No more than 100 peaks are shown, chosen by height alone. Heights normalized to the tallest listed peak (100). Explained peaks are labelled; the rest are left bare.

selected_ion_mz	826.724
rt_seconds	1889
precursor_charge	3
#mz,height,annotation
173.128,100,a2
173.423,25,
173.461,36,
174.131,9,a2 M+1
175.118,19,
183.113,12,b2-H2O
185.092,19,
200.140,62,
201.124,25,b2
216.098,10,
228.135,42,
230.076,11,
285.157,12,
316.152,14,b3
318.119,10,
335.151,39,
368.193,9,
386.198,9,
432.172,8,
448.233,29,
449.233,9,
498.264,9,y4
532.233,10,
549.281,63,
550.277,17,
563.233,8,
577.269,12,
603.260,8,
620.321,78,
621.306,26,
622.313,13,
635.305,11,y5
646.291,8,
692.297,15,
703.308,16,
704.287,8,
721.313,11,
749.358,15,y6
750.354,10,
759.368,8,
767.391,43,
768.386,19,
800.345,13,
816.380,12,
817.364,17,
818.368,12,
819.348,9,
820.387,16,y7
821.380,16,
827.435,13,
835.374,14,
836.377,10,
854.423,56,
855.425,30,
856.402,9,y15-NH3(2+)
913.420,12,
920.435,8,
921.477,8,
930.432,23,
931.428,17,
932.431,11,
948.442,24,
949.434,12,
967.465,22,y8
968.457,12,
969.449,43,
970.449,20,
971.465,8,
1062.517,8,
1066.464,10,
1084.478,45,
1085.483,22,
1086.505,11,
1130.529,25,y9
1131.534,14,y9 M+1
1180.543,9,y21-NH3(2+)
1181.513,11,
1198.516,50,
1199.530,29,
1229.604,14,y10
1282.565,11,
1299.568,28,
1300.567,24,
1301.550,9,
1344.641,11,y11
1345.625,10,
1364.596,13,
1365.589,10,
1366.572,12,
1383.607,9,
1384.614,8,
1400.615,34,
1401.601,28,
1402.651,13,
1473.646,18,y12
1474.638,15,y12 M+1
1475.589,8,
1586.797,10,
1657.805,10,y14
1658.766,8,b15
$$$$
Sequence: TVDPSSYAAIEDVYFANHYSTK, near certain
PTMs: none
Formula: C112H160N26O38
Calculated monoisotopic mass: 2477.1387 Da
Bond coverage: 12 of 21
Source protein: Receptor family ligand-binding protein (HMPREF0397_0475, D5RB90)
Location: 266-287
Order not shown by the fragments: T1-V2, P4-A8, A9-I10, Y19-K22

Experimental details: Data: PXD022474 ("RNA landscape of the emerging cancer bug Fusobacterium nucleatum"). organism=Fusobacterium nucleatum subsp. nucleatum ATCC 23726. The sample: strain: ATCC 23726. Cleavage enzyme: trypsin. Fragmentation: HCD; instrument: Orbitrap Fusion.